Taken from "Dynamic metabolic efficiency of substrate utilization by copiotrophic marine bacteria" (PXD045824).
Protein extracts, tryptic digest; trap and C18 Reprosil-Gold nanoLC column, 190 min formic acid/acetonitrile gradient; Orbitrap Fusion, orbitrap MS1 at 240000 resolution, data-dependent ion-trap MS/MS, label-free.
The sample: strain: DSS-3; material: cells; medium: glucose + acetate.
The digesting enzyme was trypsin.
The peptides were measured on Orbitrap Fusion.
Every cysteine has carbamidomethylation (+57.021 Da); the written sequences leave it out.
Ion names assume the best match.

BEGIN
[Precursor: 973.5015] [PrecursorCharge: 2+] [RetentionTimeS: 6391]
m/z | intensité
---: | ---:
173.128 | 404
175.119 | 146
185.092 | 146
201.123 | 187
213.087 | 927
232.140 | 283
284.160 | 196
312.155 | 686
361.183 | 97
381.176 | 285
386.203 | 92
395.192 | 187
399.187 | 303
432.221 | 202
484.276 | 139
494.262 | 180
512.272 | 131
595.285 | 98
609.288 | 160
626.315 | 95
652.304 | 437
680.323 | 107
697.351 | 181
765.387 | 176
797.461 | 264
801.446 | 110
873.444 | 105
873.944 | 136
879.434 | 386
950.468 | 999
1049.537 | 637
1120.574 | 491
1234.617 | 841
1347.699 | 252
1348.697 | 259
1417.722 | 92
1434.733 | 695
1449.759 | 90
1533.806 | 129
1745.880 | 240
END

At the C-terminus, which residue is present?
Arginine [R].

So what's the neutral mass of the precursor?
Computed: 1944.988 Da. Method: (m/z − 1.00728) × 2.

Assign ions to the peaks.
175.119 y1, 232.140 y2, 361.183 y3, 432.221 y4, 595.285 y5, 652.304 y6, 765.387 y7, 879.434 y8, 950.468 y9, 1049.537 y10, 1120.574 y11, 1234.617 y12, 1347.699 y13, 1434.733 y14, 1533.806 y15, 1745.880 y17, 873.444 y17++, 201.123 b2, 512.272 b5, 395.192 b4-H2O, 494.262 b5-H2O, 173.128 a2, 484.276 a5, 185.092 internal PD-CO, 213.087 internal PD, 312.155 internal VPD, 386.203 internal SLNA, 399.187 internal PDVS, 626.315 internal PDVSLN, 873.944 y17++ isotope, 1348.697 y13 isotope

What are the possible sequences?
TVPDVSLNAVANLGYAEGR [99%]

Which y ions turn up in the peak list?
y1, y2, y3, y4, y5, y6, y7, y8, y9, y10, y11, y12, y13, y14, y15 and y17.

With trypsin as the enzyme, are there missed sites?
Zero missed sites.

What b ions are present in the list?
b2 and b5.

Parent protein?
Uncharacterized protein (SPO0355, Q5LXD5, Ruegeria pomeroyi), residues 75 to 93.